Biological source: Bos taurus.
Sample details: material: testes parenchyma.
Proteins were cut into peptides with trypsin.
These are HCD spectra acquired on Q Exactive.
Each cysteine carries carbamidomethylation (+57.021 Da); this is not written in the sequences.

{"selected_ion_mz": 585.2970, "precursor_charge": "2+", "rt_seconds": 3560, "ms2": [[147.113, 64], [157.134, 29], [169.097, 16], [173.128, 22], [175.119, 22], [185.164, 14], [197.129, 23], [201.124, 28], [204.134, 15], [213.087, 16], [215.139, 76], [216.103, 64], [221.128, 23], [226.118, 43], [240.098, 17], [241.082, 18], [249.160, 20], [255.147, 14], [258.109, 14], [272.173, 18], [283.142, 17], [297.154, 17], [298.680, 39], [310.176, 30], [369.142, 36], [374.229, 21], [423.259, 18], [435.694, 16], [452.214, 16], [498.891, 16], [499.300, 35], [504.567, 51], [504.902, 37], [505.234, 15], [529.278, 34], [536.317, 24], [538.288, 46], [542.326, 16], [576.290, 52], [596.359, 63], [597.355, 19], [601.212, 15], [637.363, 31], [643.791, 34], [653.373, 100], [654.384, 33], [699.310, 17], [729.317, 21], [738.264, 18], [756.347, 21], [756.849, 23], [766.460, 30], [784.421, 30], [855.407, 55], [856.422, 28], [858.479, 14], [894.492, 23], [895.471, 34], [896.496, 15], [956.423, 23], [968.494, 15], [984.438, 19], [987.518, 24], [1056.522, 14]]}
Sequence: QEQFVDLYK
Confidence: secure
Other candidates: none
Mods: none
Monoisotopic mass: 1168.5764 Da
Precursor mass error: +2.6 ppm
Intensity explained: 19%
Cleavages seen: 6 of 8
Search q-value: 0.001
Taxon: Bos taurus
Neutral mass: 1168.579 Da
Interpreted peaks:
147.113: y1
240.098: b2-H2O
241.082: b2-NH3
258.109: b2
310.176: y2
369.142: b3-NH3
423.259: y3
538.288: y4
576.290: parent-H2O²⁺
729.317: b6-H2O
784.421: y6
Probably co-isolated: LTIHAPPQELGPPVQR (3+, m/z 585.00): y1 175.119, b2 215.139, y4 499.300, b5 536.317, y6 653.373, y7 766.460, b8 858.479